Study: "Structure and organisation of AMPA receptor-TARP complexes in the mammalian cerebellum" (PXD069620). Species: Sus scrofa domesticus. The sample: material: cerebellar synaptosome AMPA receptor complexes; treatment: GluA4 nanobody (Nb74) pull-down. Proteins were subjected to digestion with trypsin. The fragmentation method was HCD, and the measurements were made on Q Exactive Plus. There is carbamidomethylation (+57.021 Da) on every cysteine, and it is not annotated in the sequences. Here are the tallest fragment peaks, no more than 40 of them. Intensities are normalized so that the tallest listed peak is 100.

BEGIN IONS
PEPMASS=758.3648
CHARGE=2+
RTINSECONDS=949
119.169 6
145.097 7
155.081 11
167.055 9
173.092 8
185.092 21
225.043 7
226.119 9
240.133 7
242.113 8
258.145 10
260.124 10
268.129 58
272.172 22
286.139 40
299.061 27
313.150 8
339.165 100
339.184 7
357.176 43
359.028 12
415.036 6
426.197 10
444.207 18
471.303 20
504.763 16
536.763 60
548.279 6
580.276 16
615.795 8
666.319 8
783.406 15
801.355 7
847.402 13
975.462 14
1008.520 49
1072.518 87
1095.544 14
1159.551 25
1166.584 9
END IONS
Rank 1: (ac)-AATASPGAGGM(ox)DAKPR
Probability: 0.99
Modifications: acetylation on the N-terminus and oxidation on M11
Formula: C61H102N20O23S
Calculated mass: 1514.7147 Da
Mass error: +0.2 ppm
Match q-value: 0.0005
Organism: Sus scrofa
Observed mass: 1514.715 Da
Stretches of unproven order: A1-A2, G7-A8, G9-D12, A13-K14, P15-R16
Labelled peaks:
- internal AT-CO, 145.10
- internal PG, 155.08
- internal AT, 173.09
- b2+, 185.09
- internal PGA, 226.12
- internal SPG, 242.11
- a3+, 258.15
- internal TAS, 260.12
- b3-H2O+, 268.13
- y2+, 272.17
- b3+, 286.14
- internal ASPG, 313.15
- b4-H2O+, 339.17
- b4+, 357.18
- b5-H2O+, 426.20
- b5+, 444.21
- y4+, 471.30
- y11-CH4SO++, 504.76
- y11++, 536.76
- y12-CH4SO++, 548.28
- y12++, 580.28
- y13++, 615.80
- y14++, 666.32
- y8-CH4SO+, 783.41
- y8+, 847.40
- y10+, 975.46
- y11-CH4SO+, 1008.52
- y11+, 1072.52
- y12-CH4SO+, 1095.54
- y12+, 1159.55
- y13-CH4SO+, 1166.58